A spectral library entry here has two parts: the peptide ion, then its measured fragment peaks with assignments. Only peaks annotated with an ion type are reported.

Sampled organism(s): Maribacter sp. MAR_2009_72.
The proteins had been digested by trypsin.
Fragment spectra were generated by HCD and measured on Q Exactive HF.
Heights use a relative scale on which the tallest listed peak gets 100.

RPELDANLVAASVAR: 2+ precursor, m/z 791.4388
112.087 4.2 <imm R-NH3>
157.108 17.1 <y1-H2O>
175.119 23.1 <y1>
229.130 5.6 <y2-NH3>
237.134 16.1 <b2-NH3>
254.161 13.3 <b2>
383.204 7.6 <b3>
455.242 5.1 <b8++>
504.775 4.9 <b9++>
540.296 6.3 <b10++>
611.313 38.2 <b5>
782.432 53.1 <parent-H2O++>
782.926 100.0 <parent-NH3++>
909.477 3.9 <b8>
971.560 39.6 <y10>
1008.542 4.4 <b9>
1079.579 3.9 <b10>
1086.591 4.1 <y11>
1199.674 8.6 <y12>
1328.713 11.0 <y13>
1336.727 3.6 <b13>
1407.763 8.2 <b14>
1408.744 6.1 <y14-NH3>
1425.762 19.5 <y14>
How sure: 0.99

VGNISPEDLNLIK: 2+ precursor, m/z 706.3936
129.102 21.1 <a2>
147.113 24.6 <y1>
157.097 15.8 <b2>
271.140 91.2 <b3>
297.156 13.0 <internal-NIS-H2O>
315.168 18.4 <internal-NIS>
471.266 18.8 <y8++>
600.410 13.5 <y5>
682.342 14.0 <internal-PEDLNL>
941.530 100.0 <y8>
1028.563 82.1 <y9>
How sure: 0.99

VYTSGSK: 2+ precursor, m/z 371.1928
72.081 100.0 <imm V>
84.081 46.0 <imm K-NH3>
129.102 72.2 <y1-H2O>
130.087 12.2 <y1-NH3>
136.076 61.4 <imm Y>
147.113 20.8 <y1>
234.145 8.5 <y2>
235.144 42.5 <a2>
263.140 8.0 <b2>
378.199 12.6 <y4>
461.235 6.0 <y5-H2O>
479.246 46.9 <y5>
624.294 7.3 <y6-H2O>
642.309 12.4 <y6>
How sure: 0.99

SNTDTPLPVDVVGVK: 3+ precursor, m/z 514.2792
129.102 14.1 <y1-H2O>
130.086 6.4 <y1-NH3>
147.113 12.0 <y1>
169.133 27.5 <internal-PV-CO>
183.150 9.6 <internal-PL-CO>
197.128 11.7 <internal-PV>
202.083 14.6 <b2>
211.144 5.9 <internal-PL>
217.082 6.4 <internal-TD>
303.130 6.0 <b3>
303.203 16.9 <y3>
312.155 16.8 <internal-PVD>
318.130 7.6 <internal-TDT>
371.193 8.2 <internal-DVVG>
402.272 16.4 <y4>
406.747 52.0 <y8++>
411.223 18.4 <internal-PVDV>
501.195 20.8 <b5-H2O>
501.338 13.9 <y5>
502.183 8.5 <b5-NH3>
510.292 7.1 <internal-PVDVV>
519.204 39.9 <b5>
567.314 11.0 <internal-PVDVVG>
598.247 16.9 <b6-H2O>
616.257 11.2 <b6>
616.368 43.9 <y6>
711.332 6.4 <b7-H2O>
712.320 6.2 <b7-NH3>
715.433 27.9 <y7>
812.487 100.0 <y8>
How sure: 0.99